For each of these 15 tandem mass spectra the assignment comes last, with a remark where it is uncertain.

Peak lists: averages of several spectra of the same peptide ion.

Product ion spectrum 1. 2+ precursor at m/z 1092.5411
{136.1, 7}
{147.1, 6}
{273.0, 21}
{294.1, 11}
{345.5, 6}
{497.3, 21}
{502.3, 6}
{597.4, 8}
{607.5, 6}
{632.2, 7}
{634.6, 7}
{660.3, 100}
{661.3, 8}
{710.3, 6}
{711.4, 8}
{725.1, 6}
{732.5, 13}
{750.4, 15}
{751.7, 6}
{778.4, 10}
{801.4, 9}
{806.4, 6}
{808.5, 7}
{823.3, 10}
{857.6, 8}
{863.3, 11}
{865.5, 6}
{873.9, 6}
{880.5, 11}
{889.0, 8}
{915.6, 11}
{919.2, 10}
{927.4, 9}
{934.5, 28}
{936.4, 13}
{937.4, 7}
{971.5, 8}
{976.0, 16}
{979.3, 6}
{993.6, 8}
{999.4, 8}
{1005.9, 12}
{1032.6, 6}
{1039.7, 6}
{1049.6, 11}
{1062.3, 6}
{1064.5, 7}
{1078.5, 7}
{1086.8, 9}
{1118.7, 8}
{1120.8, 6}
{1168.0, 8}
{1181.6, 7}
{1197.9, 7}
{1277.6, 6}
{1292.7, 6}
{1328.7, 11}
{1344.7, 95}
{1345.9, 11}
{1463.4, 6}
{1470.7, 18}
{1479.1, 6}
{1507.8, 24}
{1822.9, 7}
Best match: SMISPVVC(mmts)SNIDDFSGLIIK
ID confidence: 0.90
Organism: Escherichia coli
Annotated peaks: y1 at 147.1; b6-H2O at 597.4; b8 at 863.3; y17++ at 927.4; b10 at 1064.5; b12 at 1292.7; y13 at 1470.7

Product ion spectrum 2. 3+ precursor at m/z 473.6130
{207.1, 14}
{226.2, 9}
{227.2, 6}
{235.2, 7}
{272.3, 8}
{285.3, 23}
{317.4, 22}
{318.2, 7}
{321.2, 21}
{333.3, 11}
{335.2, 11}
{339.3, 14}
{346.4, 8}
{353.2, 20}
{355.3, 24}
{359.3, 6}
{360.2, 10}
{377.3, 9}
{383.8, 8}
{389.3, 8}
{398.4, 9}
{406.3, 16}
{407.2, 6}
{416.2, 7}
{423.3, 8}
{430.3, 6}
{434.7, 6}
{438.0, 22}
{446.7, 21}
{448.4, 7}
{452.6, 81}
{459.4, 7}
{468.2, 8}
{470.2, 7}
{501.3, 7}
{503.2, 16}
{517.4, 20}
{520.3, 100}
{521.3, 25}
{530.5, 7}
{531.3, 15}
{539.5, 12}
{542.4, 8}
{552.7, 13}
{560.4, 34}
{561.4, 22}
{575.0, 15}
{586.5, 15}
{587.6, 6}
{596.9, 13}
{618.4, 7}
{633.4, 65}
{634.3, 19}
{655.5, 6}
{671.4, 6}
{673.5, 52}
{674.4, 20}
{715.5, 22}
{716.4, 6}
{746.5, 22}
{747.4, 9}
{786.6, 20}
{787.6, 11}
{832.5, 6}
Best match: SL(+6)KPGAILINAC(cam)R
ID confidence: 0.99
Organism: Escherichia coli
Annotated peaks: b2 at 207.1; y5++ or b3-H2O at 317.4; y2 at 335.2; y3 at 406.3; y7++ at 430.3; y4-NH3 at 503.2; y4 at 520.3; y4 M+1 at 521.3; b6 at 560.4; y5 at 633.4; y5 M+1 at 634.3; b7-H2O at 655.5; b7 at 673.5; b7 M+1 at 674.4; y6 at 746.5; y6 M+1 at 747.4; b8 at 786.6; b8 M+1 at 787.6

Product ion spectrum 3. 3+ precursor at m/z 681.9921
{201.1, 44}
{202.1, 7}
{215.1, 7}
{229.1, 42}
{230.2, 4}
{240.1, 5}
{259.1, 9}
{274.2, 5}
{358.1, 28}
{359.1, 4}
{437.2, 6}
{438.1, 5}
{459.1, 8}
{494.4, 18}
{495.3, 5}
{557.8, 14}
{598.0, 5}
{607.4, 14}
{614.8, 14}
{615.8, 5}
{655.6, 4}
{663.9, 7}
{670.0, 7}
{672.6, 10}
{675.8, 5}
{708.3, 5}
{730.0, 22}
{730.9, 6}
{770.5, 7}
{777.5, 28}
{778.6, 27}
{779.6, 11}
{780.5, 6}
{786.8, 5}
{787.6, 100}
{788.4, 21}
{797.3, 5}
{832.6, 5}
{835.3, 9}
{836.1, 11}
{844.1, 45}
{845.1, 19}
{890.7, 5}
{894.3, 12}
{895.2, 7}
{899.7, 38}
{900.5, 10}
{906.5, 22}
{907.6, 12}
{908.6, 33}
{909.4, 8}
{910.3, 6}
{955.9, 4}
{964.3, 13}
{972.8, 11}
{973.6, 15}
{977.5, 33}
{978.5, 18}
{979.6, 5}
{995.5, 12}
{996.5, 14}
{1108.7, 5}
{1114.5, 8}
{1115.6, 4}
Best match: VEEIN(deam)DDNHAEGLIGYVR
ID confidence: 0.70
Could also be: VEEINDDN(deam)HAEGLIGYVR (prob. 0.25)
Organism: Escherichia coli
Annotated peaks for the first candidate: a2 at 201.1; b2 at 229.1; y2 at 274.2; b3 at 358.1; b3 M+1 at 359.1; y3 at 437.2; y4 at 494.4; y4 M+1 at 495.3; y10++ at 557.8; y5 at 607.4; y11++ at 614.8; y12++ at 672.6; y13++ at 730.0; y7 at 777.5; y14++ at 787.6; y15++ at 844.1; y8 at 906.5; y8 M+1 at 907.6; y16++ at 908.6; y17++ at 972.8; y9 at 977.5; y9 M+1 at 978.5; y10 at 1114.5; y10 M+1 at 1115.6

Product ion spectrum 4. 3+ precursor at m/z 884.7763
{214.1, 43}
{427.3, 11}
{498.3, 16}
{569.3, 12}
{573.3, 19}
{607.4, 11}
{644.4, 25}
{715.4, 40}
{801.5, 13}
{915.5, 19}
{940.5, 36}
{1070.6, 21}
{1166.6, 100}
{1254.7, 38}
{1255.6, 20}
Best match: VNMLQYSTYSVISPEGC(cam)ASIL(+6)WK
ID confidence: 0.60
Annotated peaks: b2 at 214.1; b5-NH3 at 569.3; y8 at 940.5; y10 at 1166.6

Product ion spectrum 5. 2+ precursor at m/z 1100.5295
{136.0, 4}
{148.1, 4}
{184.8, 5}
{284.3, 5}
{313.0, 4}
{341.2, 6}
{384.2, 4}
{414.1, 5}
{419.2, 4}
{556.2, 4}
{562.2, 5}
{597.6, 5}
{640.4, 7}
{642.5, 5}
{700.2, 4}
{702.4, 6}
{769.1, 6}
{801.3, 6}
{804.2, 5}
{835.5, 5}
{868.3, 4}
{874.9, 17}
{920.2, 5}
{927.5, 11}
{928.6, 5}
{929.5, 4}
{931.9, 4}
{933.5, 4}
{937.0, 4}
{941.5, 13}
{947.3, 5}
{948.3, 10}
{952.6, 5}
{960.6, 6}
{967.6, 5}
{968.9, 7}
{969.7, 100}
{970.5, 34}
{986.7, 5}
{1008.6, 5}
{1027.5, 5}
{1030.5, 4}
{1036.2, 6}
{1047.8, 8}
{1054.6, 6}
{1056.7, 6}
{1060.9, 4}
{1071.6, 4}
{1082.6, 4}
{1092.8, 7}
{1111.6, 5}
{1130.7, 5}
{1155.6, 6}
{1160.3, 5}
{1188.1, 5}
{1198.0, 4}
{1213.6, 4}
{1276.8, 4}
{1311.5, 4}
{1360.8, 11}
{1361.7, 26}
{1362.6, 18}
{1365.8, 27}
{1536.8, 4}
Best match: SSYNPDGNPLTIGEDVTVGHK
ID confidence: 0.99
Organism: Escherichia coli
Annotated peaks: Y immonium at 136.0; y2 at 284.3; y3 at 341.2; y6 at 640.4; y15++ at 769.1; y17++ at 874.9; y9 at 941.5; b10-H2O at 1027.5; y10 at 1054.6; y11 at 1155.6; y13 at 1365.8; y15 at 1536.8

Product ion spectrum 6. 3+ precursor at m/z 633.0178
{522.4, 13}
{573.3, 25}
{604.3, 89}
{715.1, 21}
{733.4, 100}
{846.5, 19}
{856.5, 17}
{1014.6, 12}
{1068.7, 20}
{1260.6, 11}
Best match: SLPQLVVLSNLELSDNR
ID confidence: 0.60
Annotated peaks: b5-NH3 at 522.4; y5 at 604.3; y6 at 733.4; y7 at 846.5

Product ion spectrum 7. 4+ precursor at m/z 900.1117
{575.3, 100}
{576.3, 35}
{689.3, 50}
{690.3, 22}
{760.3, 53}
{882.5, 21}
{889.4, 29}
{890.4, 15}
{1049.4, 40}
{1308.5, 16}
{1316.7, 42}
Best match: VDTC(cam)AAEFATDTAYMYSTYEEEC(cam)EANPSTDR
ID confidence: 0.60
Annotated peaks: y5 at 575.3; y5 M+1 at 576.3; y6 at 689.3; y6 M+1 at 690.3; y7 at 760.3; y8 at 889.4; y8 M+1 at 890.4; y9 at 1049.4

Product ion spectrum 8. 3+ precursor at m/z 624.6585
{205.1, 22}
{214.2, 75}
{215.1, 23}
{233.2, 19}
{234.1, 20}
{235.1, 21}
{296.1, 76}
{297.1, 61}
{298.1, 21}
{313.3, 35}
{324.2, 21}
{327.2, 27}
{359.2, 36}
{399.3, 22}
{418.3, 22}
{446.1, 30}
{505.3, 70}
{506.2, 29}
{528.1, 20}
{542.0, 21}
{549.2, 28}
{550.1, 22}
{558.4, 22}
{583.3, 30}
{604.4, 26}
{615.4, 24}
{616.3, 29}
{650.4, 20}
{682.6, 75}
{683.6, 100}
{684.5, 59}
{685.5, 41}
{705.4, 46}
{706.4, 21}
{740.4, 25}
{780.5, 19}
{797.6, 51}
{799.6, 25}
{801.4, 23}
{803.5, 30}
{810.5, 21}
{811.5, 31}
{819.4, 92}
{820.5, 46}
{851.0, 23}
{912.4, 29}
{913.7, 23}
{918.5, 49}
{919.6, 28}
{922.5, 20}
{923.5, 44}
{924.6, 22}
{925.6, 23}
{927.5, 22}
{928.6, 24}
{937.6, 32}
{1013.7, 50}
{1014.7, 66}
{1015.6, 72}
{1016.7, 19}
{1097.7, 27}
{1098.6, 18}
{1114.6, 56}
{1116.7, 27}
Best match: VNVTGGTEPVVNTVSGWR
ID confidence: 0.99
Organism: Escherichia coli
Annotated peaks: b2 at 214.2; b3 at 313.3; y3 at 418.3; y4 at 505.3; y4 M+1 at 506.2; y5 at 604.4; y6 at 705.4; y6 M+1 at 706.4; b8-H2O at 740.4; y15++ at 780.5; y7-H2O at 801.4; y7 at 819.4; y7 M+1 at 820.5; y8 at 918.5; y8 M+1 at 919.6; y10 at 1114.6

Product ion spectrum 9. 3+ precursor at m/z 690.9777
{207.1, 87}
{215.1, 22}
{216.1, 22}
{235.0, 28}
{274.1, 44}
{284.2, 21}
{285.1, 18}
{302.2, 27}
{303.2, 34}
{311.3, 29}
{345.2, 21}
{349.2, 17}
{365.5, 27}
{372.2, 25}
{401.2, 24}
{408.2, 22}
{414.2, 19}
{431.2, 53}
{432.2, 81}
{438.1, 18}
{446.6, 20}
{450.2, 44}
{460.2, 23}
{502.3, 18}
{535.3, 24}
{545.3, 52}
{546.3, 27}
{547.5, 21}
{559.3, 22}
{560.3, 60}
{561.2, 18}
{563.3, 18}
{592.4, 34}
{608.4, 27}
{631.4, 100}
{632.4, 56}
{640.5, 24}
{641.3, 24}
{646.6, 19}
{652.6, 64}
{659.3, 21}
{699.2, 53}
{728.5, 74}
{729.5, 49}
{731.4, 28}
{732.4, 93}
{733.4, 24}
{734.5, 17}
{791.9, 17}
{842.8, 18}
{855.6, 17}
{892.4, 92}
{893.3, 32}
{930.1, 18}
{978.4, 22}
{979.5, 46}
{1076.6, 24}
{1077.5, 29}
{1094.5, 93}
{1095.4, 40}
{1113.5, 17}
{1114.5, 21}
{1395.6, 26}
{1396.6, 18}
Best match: SFNTIIDWN(deam)SC(cam)TAEQQR
ID confidence: 0.99
Organism: Escherichia coli
Annotated peaks: a2 at 207.1; y3++ at 216.1; b2 at 235.0; y2 at 303.2; b3 at 349.2; y3-NH3 at 414.2; y3 at 431.2; b4-H2O at 432.2; b4 at 450.2; a5 at 535.3; b5-H2O at 545.3; y4 at 560.3; y4 M+1 at 561.2; b5 at 563.3; y5 at 631.4; b6-NH3 at 659.3; y6 at 732.4; y6 M+1 at 733.4; y7 at 892.4; y7 M+1 at 893.3; y8 at 979.5; y9 at 1094.5; y9 M+1 at 1095.4; y11 at 1395.6; y11 M+1 at 1396.6

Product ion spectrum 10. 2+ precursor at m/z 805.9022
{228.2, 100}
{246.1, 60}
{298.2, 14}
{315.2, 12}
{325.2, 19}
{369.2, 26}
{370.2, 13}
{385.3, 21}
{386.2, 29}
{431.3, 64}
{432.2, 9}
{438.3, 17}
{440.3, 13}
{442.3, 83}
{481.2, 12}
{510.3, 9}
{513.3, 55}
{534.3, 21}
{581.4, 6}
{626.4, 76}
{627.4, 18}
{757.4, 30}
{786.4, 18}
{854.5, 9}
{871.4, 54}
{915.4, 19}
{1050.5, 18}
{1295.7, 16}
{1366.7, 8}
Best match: SSAANIPVNMAL(+6)C(cam)EK
ID confidence: 0.90
Organism: Escherichia coli
Annotated peaks: b3-H2O at 228.2; b3 at 246.1; b5 at 431.3; b5 M+1 at 432.2; y9++ at 534.3; y10-H2O++ at 581.4; y5 at 626.4; y5 M+1 at 627.4; y6 at 757.4; b9 at 854.5; y7 at 871.4; y9-NH3 at 1050.5

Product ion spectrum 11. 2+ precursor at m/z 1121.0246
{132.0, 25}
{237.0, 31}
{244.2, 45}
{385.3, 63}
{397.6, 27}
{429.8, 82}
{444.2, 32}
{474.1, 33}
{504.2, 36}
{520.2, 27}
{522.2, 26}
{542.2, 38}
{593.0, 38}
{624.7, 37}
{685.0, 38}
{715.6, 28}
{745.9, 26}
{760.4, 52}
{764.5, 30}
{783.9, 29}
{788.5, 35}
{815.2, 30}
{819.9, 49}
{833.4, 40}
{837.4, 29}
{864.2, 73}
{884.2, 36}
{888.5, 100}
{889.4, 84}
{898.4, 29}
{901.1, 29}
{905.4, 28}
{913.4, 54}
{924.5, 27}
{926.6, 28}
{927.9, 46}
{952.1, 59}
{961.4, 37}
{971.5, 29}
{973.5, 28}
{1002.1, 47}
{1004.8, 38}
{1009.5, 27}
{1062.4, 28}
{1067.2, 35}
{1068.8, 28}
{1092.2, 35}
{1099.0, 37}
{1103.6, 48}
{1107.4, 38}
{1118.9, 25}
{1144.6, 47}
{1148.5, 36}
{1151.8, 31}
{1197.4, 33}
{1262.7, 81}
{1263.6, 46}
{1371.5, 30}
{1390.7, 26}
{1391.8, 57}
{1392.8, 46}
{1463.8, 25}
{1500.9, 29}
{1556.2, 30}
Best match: SGLN(deam)AENYENFIQTDAAINR
ID confidence: 0.75
Could also be: SGLNAENYEN(deam)FIQTDAAINR (prob. 0.10)
Organism: Escherichia coli
Annotated peaks for the first candidate: b5 at 444.2; y7 at 760.4; b8-NH3 at 833.4; y8 at 888.5; b9-H2O at 961.4; y19-H2O++ at 1068.8; y10 at 1148.5; y11 at 1262.7; y11 M+1 at 1263.6; y12 at 1391.8; y12 M+1 at 1392.8; b13-H2O at 1463.8

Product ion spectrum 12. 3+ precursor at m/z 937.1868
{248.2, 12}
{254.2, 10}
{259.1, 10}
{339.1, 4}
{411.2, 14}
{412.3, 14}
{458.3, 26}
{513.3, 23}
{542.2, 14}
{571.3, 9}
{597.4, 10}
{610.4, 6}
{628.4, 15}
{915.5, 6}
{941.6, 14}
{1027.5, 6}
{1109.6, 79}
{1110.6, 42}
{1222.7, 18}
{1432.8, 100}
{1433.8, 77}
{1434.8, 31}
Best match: SLQEAVMEEIIKPIL(+6)PAEWL(+6)TSATK
ID confidence: 0.90
Organism: Escherichia coli
Annotated peaks: y2 at 248.2; y5++ at 254.2; b4 at 458.3; b6-H2O at 610.4; b6 at 628.4; y8 at 941.6; y10 at 1109.6; y10 M+1 at 1110.6

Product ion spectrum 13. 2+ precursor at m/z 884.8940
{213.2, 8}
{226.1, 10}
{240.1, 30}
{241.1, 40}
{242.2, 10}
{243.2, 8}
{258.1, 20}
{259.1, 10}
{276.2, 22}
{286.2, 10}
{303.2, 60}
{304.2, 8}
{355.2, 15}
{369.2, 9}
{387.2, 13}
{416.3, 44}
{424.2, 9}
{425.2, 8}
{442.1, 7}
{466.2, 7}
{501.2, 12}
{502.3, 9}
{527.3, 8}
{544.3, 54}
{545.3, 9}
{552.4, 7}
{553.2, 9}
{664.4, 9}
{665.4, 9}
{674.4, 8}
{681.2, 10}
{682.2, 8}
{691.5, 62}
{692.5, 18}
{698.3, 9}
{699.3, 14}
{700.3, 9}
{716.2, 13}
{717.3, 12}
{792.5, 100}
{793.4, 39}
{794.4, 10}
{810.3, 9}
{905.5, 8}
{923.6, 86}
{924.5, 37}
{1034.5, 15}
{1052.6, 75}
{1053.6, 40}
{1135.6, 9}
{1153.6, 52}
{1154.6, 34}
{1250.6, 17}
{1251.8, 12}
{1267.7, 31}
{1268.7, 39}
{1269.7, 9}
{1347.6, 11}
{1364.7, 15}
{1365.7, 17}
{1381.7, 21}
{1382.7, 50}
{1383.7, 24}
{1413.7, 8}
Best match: (ac)-SEQNN(deam)TEMTFQIQR
ID confidence: 0.50
Could also be: (ac)-SEQN(deam)NTEMTFQIQR (prob. 0.45)
Organism: Escherichia coli
Annotated peaks for the first candidate: b2-H2O at 241.1; y2-NH3 at 286.2; y2 at 303.2; b3-H2O at 369.2; b3 at 387.2; y3 at 416.3; b4 at 501.2; y4-NH3 at 527.3; y4 at 544.3; y4 M+1 at 545.3; y5-NH3 at 674.4; y5 at 691.5; y5 M+1 at 692.5; b6-H2O at 699.3; b6 at 717.3; y6 at 792.5; y6 M+1 at 793.4; y7-H2O at 905.5; y7 at 923.6; y7 M+1 at 924.5; y8-H2O at 1034.5; y8 at 1052.6; y8 M+1 at 1053.6; y9-H2O at 1135.6; y9 at 1153.6; y9 M+1 at 1154.6; y10-H2O at 1250.6; y10-H2O M+1 at 1251.8; y10 at 1268.7; y10 M+1 at 1269.7; y11-H2O at 1364.7; y11-NH3 at 1365.7; y11 at 1382.7; y11 M+1 at 1383.7

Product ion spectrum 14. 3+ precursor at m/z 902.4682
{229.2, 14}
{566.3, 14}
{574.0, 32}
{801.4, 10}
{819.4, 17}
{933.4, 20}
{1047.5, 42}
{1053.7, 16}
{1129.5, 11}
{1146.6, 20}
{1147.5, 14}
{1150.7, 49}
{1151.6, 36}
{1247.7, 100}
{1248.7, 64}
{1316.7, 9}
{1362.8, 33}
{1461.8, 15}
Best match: TPMMSSALNNVVVNPPWNVPPTLAR
ID confidence: 0.90
Organism: Escherichia coli
Annotated peaks: y2-NH3 at 229.2; b11++ at 574.0; b8-H2O at 801.4; b8 at 819.4; b9 at 933.4; b10 at 1047.5; y9 at 1053.7; b11-NH3 at 1129.5; b11 at 1146.6; b11 M+1 at 1147.5; y10 at 1150.7; y10 M+1 at 1151.6; y11 at 1247.7; y11 M+1 at 1248.7

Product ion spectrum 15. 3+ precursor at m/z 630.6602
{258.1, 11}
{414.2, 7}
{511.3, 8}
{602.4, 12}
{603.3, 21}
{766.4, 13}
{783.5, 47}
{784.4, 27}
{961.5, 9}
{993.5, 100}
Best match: YAADLSYLPLMQEL(+6)EK
ID confidence: 0.60
Annotated peaks: y2-H2O at 258.1; b6-H2O at 603.3; b7-H2O or y6-NH3 at 766.4; y6 at 783.5; y8 at 993.5

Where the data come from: Sample from Escherichia coli. For these spectra the fragmentation method was HCD. Fragments were measured at unit resolution, so match them within 0.5 m/z.